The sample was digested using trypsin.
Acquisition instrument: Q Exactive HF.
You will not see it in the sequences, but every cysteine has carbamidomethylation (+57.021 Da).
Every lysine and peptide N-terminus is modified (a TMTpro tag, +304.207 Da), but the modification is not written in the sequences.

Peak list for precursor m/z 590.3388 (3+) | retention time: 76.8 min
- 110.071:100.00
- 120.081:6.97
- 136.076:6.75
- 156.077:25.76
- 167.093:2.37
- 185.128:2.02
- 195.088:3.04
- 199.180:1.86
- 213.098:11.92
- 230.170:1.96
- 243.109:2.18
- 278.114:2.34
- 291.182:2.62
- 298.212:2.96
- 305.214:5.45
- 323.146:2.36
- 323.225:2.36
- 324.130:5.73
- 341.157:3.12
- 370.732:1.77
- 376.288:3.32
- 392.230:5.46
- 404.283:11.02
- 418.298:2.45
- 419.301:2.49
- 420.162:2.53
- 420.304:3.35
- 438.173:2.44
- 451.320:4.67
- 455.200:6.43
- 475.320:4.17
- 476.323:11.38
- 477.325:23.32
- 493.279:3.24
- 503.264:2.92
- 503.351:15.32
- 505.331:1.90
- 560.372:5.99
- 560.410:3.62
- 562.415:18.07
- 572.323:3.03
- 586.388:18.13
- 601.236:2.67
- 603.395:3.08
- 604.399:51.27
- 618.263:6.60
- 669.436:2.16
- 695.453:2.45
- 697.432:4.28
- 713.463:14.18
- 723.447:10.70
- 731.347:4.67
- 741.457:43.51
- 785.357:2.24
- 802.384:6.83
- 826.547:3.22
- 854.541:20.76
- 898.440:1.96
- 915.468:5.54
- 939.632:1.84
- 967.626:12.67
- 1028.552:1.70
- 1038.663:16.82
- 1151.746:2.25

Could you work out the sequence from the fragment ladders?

The precursor appears at m/z 590.3388 with charge 3+; its neutral mass is 1767.995 Da.

The y series is read from the C-terminus and starts from water plus a proton (19.018):
y1 156.077: +137.059 = H
y2 213.098: +57.021 = G
y3 341.157: +128.059 = Q
y4 455.200: +114.043 = N
y5 618.263: +163.063 = Y
y6 731.347: +113.084 = L/I
y7 802.384: +71.037 = A
y8 915.468: +113.084 = L/I
y9 1028.552: +113.084 = L/I
The gap from the last y ion to the whole peptide (MH+) is 740.45, which corresponds to residues left unassigned

b ladder as read from the N-terminus, with a proton (1.007) as the base:
b1 404.283: +403.276 = V with the terminal +304.21
b2 503.351: +99.068 = V
b3 604.399: +101.048 = T
b4 741.457: +137.058 = H
b5 854.541: +113.084 = L/I
b6 967.626: +113.085 = L/I
b7 1038.663: +71.037 = A
b8 1151.746: +113.083 = L/I

The matched sequence, VVTHLLALYNQGH, has a theoretical mass of 1767.996 Da. The masses do not tell L from I, so that choice is not read from the ladders.

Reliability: near certain, 99%
Fragment annotation:
110.071  immonium H
136.076  immonium Y
156.077  y(1)
185.128  internal LA
195.088  y(2)-H2O
213.098  y(2)
243.109  internal NQ
278.114  internal YN
298.212  internal LLA
305.214  cleaved tag
323.146  y(3)-H2O
324.130  y(3)-NH3
341.157  y(3)
376.288  a(1)
404.283  b(1)
438.173  y(4)-NH3
455.200  y(4)
503.351  b(2)
586.388  b(3)-H2O
601.236  y(5)-NH3
604.399  b(3)
618.263  y(5)
713.463  a(4)
723.447  b(4)-H2O
731.347  y(6)
741.457  b(4)
785.357  y(7)-NH3
802.384  y(7)
826.547  a(5)
854.541  b(5)
898.440  y(8)-NH3
915.468  y(8)
939.632  a(6)
967.626  b(6)
1028.552  y(9)
1038.663  b(7)
1151.746  b(8)